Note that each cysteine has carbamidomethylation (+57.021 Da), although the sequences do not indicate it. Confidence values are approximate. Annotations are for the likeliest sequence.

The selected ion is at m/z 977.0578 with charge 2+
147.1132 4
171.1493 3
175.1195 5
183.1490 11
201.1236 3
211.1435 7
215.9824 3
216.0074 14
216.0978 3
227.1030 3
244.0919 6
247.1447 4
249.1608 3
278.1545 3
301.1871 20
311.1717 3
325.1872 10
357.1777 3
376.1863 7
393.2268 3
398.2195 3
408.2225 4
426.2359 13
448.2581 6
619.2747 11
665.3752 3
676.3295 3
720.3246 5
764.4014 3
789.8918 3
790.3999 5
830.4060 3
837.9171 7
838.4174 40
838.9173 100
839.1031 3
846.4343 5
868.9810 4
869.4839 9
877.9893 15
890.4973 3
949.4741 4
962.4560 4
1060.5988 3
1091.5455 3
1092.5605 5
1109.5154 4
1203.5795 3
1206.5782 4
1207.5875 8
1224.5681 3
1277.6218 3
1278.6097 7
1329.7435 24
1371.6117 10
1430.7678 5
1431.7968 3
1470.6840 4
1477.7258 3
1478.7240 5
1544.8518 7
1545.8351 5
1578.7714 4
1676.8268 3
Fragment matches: 147.1132 y(1) +K | 301.1871 y(3) +PG | 448.2581 y(4) +F | 890.4973 y(8) | 1060.5988 y(10) +AV | 1329.7435 y(13) +PTA | 665.3752 y(13)++ | 1544.8518 y(15) +NT | 877.9893 y(17)++ +PI | 764.4014 y(15)-NH3++ | 868.9810 y(17)-H2O++ | 869.4839 y(17)-NH3++ | 171.1493 a(2) | 325.1872 internal PIN | 426.2359 internal PINT
First choice: VVPINTPTAAVDLTLFPGK (0.99)
Formula: C91H149N21O26
Theoretical neutral mass: 1952.0983 Da
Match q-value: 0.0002
Source protein: tRNA (34-2'-O)-methyltransferase regulator WDR6 (WDR6, A7Z052)
Location: 419-437
Neutral mass: 1952.101 Da
Order taken from the database: P3-I4, N5-T6, P7-A9, A10-V11, D12-L15, P17-G18
Probable second peptide in the scan: ENIQVFDFELTPEDMK [z=2] - 244.0919 b(2) | 278.1545 y(2) | 357.1777 b(3) | 619.2747 y(5) | 720.3246 y(6) | 962.4560 y(8) | 1109.5154 y(9) | 1371.6117 y(11) | 1470.6840 y(12)

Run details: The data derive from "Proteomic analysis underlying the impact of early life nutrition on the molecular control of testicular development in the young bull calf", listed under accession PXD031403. The sample was sourced from Bos taurus. Conditions of this sample: material: testes parenchyma. Proteolysis: trypsin. Data were collected with HCD fragmentation on Q Exactive.